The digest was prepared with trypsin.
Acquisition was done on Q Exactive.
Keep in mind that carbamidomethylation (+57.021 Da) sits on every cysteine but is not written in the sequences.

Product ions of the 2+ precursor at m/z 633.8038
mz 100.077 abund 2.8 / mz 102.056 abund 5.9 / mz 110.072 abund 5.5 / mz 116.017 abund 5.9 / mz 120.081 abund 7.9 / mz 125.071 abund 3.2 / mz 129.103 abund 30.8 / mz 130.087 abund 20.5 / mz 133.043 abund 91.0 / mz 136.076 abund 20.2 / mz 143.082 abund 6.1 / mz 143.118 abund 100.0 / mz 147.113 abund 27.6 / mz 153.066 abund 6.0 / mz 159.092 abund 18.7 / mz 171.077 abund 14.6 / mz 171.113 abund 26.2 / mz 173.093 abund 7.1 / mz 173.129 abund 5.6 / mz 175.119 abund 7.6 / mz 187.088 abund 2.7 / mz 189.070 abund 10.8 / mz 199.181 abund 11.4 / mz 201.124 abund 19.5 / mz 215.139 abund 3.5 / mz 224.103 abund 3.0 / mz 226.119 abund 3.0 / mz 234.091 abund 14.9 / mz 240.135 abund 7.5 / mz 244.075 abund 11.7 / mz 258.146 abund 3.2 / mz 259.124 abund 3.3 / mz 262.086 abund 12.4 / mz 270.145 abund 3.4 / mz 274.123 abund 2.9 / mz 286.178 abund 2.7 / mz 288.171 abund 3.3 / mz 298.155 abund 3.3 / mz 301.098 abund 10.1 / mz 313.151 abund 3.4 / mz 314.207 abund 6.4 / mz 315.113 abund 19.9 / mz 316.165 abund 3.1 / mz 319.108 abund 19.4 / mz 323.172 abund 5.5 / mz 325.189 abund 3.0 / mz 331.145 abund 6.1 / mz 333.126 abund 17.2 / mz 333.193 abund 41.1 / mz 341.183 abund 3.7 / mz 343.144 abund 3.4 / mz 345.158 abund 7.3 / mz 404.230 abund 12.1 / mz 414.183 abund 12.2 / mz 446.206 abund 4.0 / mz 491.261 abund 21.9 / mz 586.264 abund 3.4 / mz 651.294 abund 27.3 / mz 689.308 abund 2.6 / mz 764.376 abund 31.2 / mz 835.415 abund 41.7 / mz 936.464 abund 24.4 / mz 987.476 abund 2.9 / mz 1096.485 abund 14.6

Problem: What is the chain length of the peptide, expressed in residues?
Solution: The peptide is 11 residues long.

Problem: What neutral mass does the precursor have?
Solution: Taking the proton mass 1.00728 off the m/z and then multiplying by 2 gives 1265.593 Da.

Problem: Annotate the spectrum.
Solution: 147.113 = y1+ +K, 333.193 = y2+ +W, 404.230 = y3+ +A, 491.261 = y4+ +S, 651.294 = y5+ +C, 764.376 = y6+ +L, 835.415 = y7+ +A, 936.464 = y8+ +T, 1096.485 = y9+ +C, 171.113 = b2+ +AV, 331.145 = b3+ +C, 129.103 = y1-H2O+, 130.087 = y1-NH3+, 316.165 = y2-NH3+, 414.183 = b4-H2O+, 143.118 = a2+, 173.093 = internal TA, 234.091 = internal CT-CO, 244.075 = internal CT-H2O, 262.086 = internal CT, 274.123 = internal LC, 286.178 = internal TAL, 301.098 = internal CSA-H2O, 315.113 = internal CTA-H2O, 319.108 = internal CSA, 333.126 = internal CTA, 345.158 = internal ALC, 446.206 = internal CTAL, 133.043 = C(cam) immonium, 159.092 = W immonium

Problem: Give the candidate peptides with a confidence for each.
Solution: AVCTALCSAWK (confidence 0.99)

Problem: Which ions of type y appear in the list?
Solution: y1, y2, y3, y4, y5, y6, y7, y8 and y9.

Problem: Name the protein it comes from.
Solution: Uncharacterized protein (HMPREF9195_00981, A0AA87NR40, Treponema medium), residues 121 to 131.

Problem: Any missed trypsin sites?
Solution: Missed cleavages: none.